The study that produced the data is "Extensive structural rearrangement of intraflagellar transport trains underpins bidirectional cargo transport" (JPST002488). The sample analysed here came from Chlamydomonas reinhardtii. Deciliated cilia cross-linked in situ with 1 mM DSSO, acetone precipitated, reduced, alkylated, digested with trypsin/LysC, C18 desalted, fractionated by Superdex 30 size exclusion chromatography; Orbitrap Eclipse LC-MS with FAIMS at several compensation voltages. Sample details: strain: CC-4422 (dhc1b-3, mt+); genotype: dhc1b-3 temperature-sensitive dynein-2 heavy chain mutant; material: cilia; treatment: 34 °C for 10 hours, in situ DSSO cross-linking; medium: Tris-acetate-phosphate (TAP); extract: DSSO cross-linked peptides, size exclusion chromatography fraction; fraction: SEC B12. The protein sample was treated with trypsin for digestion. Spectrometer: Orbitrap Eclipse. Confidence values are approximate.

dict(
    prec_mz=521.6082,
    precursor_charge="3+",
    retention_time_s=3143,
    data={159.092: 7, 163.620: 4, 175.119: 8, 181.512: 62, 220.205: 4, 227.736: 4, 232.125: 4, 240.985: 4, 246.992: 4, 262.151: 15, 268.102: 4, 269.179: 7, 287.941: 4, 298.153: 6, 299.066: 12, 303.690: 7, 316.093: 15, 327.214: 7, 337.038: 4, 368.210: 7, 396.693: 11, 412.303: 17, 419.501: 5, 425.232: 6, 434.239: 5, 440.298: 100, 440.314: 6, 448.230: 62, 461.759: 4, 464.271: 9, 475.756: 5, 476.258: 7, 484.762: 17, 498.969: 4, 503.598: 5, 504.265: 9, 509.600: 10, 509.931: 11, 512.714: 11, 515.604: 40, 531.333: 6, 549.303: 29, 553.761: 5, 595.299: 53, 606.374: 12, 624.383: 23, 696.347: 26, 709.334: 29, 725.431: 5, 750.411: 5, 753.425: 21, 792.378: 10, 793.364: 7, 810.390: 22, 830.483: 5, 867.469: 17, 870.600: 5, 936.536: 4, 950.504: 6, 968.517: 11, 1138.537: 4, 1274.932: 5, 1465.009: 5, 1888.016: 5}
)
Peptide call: RLGLPSENTFWSR (almost certain)
PTMs: none | Matched intensity: 63% | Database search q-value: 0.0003 | Source protein: Thioredoxin reductase (CHLRE_01g054150v5, A0A2K3E888) | Measured neutral mass: 1561.803 Da
Assigned peaks:
b4: 440.298
y3: 448.230
y4: 595.299
p-H2O+++: 515.604
y5: 696.347
b6: 624.383
y6: 810.390
b7: 753.425
a4: 412.303
b9++: 484.762
b8: 867.469
y2: 262.151
b6-H2O: 606.374
y6-H2O++: 396.693
b9: 968.517
y6-H2O: 792.378
y1: 175.119
b7-H2O++: 368.210
b3: 327.214
b6-H2O++: 303.690
b5++: 269.179
y6-NH3: 793.364
immonium W: 159.092
y4++: 298.153
b9-H2O: 950.504
b8-H2O++: 425.232
a7: 725.431
b9-H2O++: 475.756
b8++: 434.239